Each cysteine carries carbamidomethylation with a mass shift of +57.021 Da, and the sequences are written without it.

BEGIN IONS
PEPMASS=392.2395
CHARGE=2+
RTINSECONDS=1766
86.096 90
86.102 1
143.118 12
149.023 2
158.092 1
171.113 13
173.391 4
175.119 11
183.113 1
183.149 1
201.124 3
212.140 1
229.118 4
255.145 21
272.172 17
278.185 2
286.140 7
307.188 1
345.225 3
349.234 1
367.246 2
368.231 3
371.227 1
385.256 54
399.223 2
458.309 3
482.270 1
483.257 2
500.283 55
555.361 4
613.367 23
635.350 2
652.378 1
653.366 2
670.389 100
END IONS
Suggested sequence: LGIDLPR
ID confidence: confident, 99%
Could also be: none found
Mods: none | Molecular formula: C35H62N10O10 | Calculated mass: 782.4650 Da | Precursor mass error: -0.8 ppm | Matched intensity: 94% | Bond coverage: 6 of 6 | Source protein: Phosphate acyltransferase (plsX, A0A0D8FVR4) | Observed mass: 782.464 Da
Fragment ions:
  175.12 y1
  272.17 y2
  385.26 y3
  500.28 y4
  613.37 y5
  307.19 y5^2
  670.39 y6
  171.11 b2
  399.22 b4
  158.09 y1-NH3
  255.15 y2-NH3
  367.25 y3-H2O
  368.23 y3-NH3
  482.27 y4-H2O
  483.26 y4-NH3
  652.38 y6-H2O
  653.37 y6-NH3
  143.12 a2
  371.23 a4
  201.12 int ID-CO
  229.12 int ID
  286.14 int GID
  86.10 imm. L/I

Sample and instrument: Species: Ferrimicrobium acidiphilum DSM 19497. The proteins underwent trypsin digestion. For these measurements the instrument was Orbitrap Fusion and fragmentation was done by HCD.